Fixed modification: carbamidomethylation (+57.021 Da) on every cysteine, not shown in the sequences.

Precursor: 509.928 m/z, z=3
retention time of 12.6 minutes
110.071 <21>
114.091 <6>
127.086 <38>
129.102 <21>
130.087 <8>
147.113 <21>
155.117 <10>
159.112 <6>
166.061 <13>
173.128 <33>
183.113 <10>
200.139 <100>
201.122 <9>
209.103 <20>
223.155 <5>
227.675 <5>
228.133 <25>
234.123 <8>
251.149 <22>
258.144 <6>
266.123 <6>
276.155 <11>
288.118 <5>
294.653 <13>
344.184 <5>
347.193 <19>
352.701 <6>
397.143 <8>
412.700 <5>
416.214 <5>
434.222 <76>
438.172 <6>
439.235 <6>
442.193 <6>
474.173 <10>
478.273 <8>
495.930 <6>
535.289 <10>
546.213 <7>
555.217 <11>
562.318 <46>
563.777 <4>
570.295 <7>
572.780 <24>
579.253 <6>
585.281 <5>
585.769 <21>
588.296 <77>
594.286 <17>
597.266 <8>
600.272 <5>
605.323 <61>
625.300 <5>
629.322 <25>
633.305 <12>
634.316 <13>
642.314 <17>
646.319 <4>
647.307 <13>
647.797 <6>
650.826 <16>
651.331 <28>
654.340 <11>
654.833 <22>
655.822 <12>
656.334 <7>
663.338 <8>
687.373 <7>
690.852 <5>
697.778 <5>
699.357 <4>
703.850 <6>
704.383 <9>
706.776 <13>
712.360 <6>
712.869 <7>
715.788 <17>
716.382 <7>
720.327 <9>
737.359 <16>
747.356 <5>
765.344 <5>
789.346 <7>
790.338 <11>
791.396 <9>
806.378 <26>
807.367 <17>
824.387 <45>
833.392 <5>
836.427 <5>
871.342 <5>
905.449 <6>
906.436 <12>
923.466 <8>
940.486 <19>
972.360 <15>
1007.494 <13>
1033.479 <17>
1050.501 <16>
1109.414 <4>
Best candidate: NIIHGSDSVK(carb)SAEK 90%
Modifications: carbamylation on K10
Formula: C63H106N20O24
Calculated mass: 1526.7689 Da
Bond coverage: 12 of 13
Order not shown by the fragments: N1-I2
Assignments: y1 (147.11); y2 (276.16); y3 (347.19); y4 (434.22); y5 (605.32); y6 (704.38); y6(2+) (352.70); y8 (906.44); y10 (1050.50); y11(2+) (594.29); y12(2+) (650.83); b2 (228.13); b4 (478.27); b5 (535.29); b7 (737.36); b8 (824.39); b8(2+) (412.70); b9 (923.47); y1-18 (129.10); y1-17 (130.09); y2-18 (258.14); y4-18 (416.21); y4-17(2+) (209.10); y5-17 (588.30); y5-17(2+) (294.65); y6-17 (687.37); y6-17(2+) (344.18); y10-17 (1033.48); y11-18(2+) (585.28); y11-17(2+) (585.77); y12-17(2+) (642.31); b7-17 (720.33); b8-18 (806.38); b8-17 (807.37); b9-18 (905.45); a2 (200.14); int(IH-28) (223.16); int(IH) (251.15); int(SAE) (288.12); int(HGSD) (397.14); imm. H (110.07)

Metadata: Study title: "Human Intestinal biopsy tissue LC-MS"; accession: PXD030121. Organism(s): Homo sapiens. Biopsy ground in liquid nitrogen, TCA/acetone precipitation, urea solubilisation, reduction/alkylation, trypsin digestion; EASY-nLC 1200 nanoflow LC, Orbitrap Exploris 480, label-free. Conditions of this sample: material: colon biopsy tissue; clinical group: severe ulcerative colitis; treatment: none (no infliximab history). Protease: trypsin. Instrument: Orbitrap Exploris 480, HCD.